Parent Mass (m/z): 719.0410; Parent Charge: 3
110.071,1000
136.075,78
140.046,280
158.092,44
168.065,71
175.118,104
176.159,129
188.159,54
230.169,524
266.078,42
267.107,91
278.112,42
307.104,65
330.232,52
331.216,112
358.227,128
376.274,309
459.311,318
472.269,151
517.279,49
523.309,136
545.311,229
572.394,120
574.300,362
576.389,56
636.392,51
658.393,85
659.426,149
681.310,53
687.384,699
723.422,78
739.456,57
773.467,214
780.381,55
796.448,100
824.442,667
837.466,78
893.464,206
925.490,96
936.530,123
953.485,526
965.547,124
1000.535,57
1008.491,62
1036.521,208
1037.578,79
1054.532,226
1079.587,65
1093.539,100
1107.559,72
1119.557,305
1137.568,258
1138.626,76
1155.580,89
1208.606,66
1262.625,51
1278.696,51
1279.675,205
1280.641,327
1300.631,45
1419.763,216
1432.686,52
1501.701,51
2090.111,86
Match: [+229.1629]-ESAGIHETTYNSIM[+15.9949]K[+229.1629]
Conf.: near certain
Theoretical neutral mass: 2154.1033 Da
Precursor mass error: -1.0 ppm
Precursor neutral mass: 2154.101 Da
Peptide ends: one end was not made by the enzyme
Peak annotations:
immonium H	110.071
b5	687.384
b6	824.442
b7	953.485
tag ion	230.169
b4	574.300
y2-CH4SO	459.311
y1	376.274
b9-H2O	1137.568
b8	1054.532
y5-CH4SO	773.467
b8-H2O	1036.521
y4-CH4SO	659.426
y2	523.309
y6-CH4SO	936.530
y3-CH4SO	572.394
a1	331.216
a6	796.448
a7	925.490
internal-HE	267.107
b9	1155.580
y7-CH4SO	1037.578
immonium Y	136.075
y4	723.422
y5	837.466
y8-CH4SO	1138.626
y6	1000.535
b11	1432.686
y3	636.392
b12-H2O	1501.701
b3	517.279
b10-H2O	1300.631
internal-YN	278.112

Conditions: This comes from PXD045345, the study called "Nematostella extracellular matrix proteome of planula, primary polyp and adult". Sample from Nematostella vectensis. The proteins had been digested by trypsin. Spectrometer: Q Exactive.